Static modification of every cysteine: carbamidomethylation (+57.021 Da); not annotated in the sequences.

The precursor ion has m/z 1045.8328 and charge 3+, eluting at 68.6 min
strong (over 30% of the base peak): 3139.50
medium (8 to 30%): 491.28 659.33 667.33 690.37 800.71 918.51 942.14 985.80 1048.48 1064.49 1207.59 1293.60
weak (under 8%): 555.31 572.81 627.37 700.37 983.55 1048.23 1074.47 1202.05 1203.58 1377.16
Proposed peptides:
#1 LAEAGLYAYNHNLDTSEEYYKDVISTR (tentative, 60%)
Neutral mass: 3134.477 Da
Peak annotations:
mz,ion
690.37,y6
491.28,y8^2
555.31,b6
572.81,y9^2
1203.58,b11
700.37,b7-H2O

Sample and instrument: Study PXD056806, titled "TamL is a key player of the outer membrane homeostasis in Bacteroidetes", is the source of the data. Species sampled: Flavobacterium johnsoniae. The sample: medium: CYE medium. Cleavage enzyme: trypsin. Instrument for these spectra: timsTOF Pro.